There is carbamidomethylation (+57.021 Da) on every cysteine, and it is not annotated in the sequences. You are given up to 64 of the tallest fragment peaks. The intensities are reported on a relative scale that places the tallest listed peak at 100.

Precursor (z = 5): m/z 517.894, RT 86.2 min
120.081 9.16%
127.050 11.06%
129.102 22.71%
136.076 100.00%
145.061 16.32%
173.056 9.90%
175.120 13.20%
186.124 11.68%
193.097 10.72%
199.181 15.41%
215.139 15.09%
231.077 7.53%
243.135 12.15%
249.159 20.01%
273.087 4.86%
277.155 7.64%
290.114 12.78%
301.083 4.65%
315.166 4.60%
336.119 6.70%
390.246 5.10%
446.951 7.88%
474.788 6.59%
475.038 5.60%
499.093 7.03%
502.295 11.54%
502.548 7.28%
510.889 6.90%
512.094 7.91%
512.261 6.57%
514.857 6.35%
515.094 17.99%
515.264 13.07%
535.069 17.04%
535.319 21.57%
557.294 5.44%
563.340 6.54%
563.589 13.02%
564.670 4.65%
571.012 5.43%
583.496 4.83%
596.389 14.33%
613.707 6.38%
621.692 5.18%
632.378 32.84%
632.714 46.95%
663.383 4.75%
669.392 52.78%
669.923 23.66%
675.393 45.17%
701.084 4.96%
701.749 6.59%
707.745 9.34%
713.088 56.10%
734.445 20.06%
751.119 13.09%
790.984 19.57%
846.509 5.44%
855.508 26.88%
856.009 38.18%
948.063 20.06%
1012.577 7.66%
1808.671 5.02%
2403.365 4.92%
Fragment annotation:
m/z 175.120: y1
m/z 390.246: y3
m/z 514.857: y8(2+)
m/z 596.389: y9(2+)
m/z 669.923: y10(2+)
m/z 446.951: y10(3+)
m/z 734.445: y11(2+)
m/z 790.984: y12(2+)
m/z 855.508: y13(2+)
m/z 948.063: y15(2+)
m/z 632.378: y15(3+)
m/z 1012.577: y16(2+)
m/z 675.393: y16(3+)
m/z 713.088: y17(3+)
m/z 173.056: b2
m/z 336.119: b3
m/z 846.509: y13-H2O(2+)
m/z 145.061: a2
m/z 186.124: int(GK)
m/z 215.139: int(LE-CO)
m/z 243.135: int(LE)
m/z 249.159: int(YI-CO)
m/z 277.155: int(YI)
m/z 315.166: int(EGK)
m/z 120.081: imm F
m/z 136.076: imm Y
m/z 632.714: y15(3+)+i
m/z 856.009: y13(2+)+i
What it could be:
1. DGYILEGKELEFYLRKIKSKR (confidence 0.99)
Calculated mass: 2584.4377 Da
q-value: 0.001
Protein: 40S ribosomal protein S8 (LOC113492881, A0A7E5VDL2)
Location: 186-206
Protein's organism: Trichoplusia ni
Precursor neutral mass: 2584.434 Da
Specificity: one end was not made by the enzyme
Order not fixed by the main ion series: D1-G2, G7-K8, L14-K18, S19-K20

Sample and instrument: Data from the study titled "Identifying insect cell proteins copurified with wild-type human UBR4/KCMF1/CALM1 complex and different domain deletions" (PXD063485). Material from Trichoplusia ni was analysed. Sample details: strain: High Five cells; material: purified recombinant human UBR4/KCMF1/CALM1 complex with copurified insect proteins; extract: HisTrap affinity and size-exclusion purification. The protein sample was treated with Asp-N for digestion. How were the spectra acquired? On Orbitrap Exploris 480, using HCD.